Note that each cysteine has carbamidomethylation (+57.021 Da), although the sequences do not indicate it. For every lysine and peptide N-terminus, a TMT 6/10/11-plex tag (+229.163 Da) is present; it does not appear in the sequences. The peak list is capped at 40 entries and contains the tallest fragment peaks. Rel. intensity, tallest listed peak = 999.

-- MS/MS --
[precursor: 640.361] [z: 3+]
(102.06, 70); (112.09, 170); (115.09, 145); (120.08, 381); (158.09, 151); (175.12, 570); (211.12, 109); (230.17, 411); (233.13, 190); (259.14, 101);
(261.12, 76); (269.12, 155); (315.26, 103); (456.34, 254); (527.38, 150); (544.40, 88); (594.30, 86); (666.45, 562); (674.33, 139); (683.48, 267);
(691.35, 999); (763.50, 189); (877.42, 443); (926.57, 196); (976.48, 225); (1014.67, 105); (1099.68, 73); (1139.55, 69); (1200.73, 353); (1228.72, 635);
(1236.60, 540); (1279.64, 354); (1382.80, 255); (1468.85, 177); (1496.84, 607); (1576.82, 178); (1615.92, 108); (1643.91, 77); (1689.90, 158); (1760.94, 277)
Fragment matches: {"175.12": "y1", "594.30": "y5", "691.35": "y6", "877.42": "y8", "976.48": "y9", "1139.55": "y10", "1236.60": "y11", "1576.82": "y14", "456.34": "b2", "527.38": "b3", "683.48": "b4", "1099.68": "b8", "1228.72": "b9", "1382.80": "b11", "1496.84": "b12", "1643.91": "b13", "158.09": "y1-NH3", "259.14": "y2-NH3", "674.33": "y6-NH3", "666.45": "b4-NH3", "763.50": "b5-NH3", "926.57": "b6-NH3", "315.26": "a1", "1200.73": "a9", "1468.85": "a12", "1615.92": "a13", "233.13": "PY-CO internal", "261.12": "PY internal", "269.12": "PGN internal", "102.06": "Imm-E", "112.09": "Imm-R-NH3", "120.08": "Imm-F", "230.17": "whole tag"}
Top candidate: IIARPYVGEPGNFTR (prob. 0.99)
Modifications: only the fixed ones; Molecular formula: C85[13C]4H140N23[15N]O23; Matched intensity: 88%; Bonds covered: 14 of 14; Species: Staphylococcus aureus

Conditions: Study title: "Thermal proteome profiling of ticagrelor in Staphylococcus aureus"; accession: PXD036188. organism=Staphylococcus aureus. Recorded for this sample: tmt mix: ticagrelor doses and temperatures (2D thermal proteome profiling). Enzyme: trypsin. Instrument of acquisition: Q Exactive.